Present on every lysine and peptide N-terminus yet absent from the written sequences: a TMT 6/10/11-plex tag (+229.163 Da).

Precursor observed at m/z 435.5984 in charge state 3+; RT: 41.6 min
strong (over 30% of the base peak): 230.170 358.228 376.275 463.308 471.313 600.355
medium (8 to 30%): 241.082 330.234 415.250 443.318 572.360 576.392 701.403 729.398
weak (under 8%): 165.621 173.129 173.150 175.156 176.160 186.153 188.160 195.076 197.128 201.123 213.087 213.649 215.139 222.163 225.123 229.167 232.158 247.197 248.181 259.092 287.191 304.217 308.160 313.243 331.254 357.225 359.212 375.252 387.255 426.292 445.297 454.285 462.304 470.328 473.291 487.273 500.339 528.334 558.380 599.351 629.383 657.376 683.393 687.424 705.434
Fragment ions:
m/z 376.275: y1 +K
m/z 463.308: y2 +S
m/z 232.158: y2++
m/z 576.392: y3 +L
m/z 705.434: y4 +E
m/z 358.228: b1 +Q
m/z 471.313: b2 +L
m/z 600.355: b3 +E
m/z 729.398: b4 +E
m/z 445.297: y2-H2O
m/z 558.380: y3-H2O
m/z 687.424: y4-H2O
m/z 454.285: b2-NH3
m/z 330.234: a1
m/z 443.318: a2
m/z 572.360: a3
m/z 701.403: a4
m/z 173.129: internal-LS-CO
m/z 201.123: internal-LS
m/z 241.082: internal-EE-H2O
m/z 259.092: internal-EE
m/z 230.170: whole tag
Match: QLEELSK - tentative, 50%; or QIEELSK - tentative, 50%
Neutral mass: 1303.773 Da

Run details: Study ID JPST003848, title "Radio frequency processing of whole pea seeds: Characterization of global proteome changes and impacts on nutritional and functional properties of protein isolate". Species of origin: Lathyrus oleraceus subsp. oleraceus. Digestion of the proteins employed trypsin. Acquired on Q Exactive with HCD.